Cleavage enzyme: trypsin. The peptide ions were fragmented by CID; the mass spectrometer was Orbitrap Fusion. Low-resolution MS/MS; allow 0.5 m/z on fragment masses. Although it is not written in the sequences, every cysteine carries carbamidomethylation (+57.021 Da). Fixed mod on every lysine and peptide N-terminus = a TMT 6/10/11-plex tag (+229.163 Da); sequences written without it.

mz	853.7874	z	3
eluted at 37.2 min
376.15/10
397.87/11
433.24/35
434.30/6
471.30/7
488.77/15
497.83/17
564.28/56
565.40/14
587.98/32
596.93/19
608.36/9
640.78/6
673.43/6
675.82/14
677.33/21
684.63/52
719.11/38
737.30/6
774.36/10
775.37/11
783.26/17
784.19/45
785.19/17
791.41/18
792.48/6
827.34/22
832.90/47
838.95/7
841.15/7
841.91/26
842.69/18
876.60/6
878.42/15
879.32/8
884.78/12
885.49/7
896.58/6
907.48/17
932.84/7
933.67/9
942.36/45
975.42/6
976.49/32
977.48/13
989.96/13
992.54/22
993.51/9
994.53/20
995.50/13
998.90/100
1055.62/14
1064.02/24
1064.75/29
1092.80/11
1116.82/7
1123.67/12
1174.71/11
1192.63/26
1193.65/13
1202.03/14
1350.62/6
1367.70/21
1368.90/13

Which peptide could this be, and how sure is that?
  LGAHEGLSPTPFMNSNLMGK | secure, 99%

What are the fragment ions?
376.15 = y1 | 397.87 = b6^2 | 433.24 = y2 | 434.30 = y2+i | 471.30 = b3 | 497.83 = b8^2 | 564.28 = y3 | 565.40 = y3+i | 587.98 = b10-H2O^2 | 596.93 = b10^2 | 608.36 = b4 | 677.33 = y4 | 684.63 = y10^2 | 719.11 = b12^2 | 737.30 = b5 | 774.36 = y5-NH3 or y12-H2O^2 | 783.26 = y12^2 | 784.19 = b13^2 | 791.41 = y5 | 792.48 = y5+i | 827.34 = y13^2 | 832.90 = b14-H2O^2 or b14-NH3^2 | 841.91 = b14^2 | 878.42 = y6 | 879.32 = y6+i | 884.78 = b15^2 | 907.48 = b7 | 932.84 = b16-H2O^2 | 942.36 = b16^2 | 975.42 = y7-NH3 | 976.49 = y16^2 | 989.96 = b17-NH3^2 or b17-H2O^2 | 992.54 = y7 | 993.51 = y7+i | 994.53 = b8 | 995.50 = b8+i | 998.90 = b17^2 | 1064.02 = b18^2 | 1092.80 = b19^2 | 1123.67 = y8 | 1192.63 = b10 | 1193.65 = b10+i | 1350.62 = y10-NH3 | 1367.70 = y10

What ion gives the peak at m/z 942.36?
The peak at m/z 942.36 belongs to b16^2, i.e. the first 16 residues (LGAHEGLSPTPFMNSN), charge 2+.

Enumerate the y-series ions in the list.
y1, y2, y3, y4, y5, y6, y7, y8, y10, y12, y13 and y16.

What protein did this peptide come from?
Transcription factor 12 (TCF12, Q99081), residues 91 to 110.

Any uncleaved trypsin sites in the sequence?
No missed cleavages.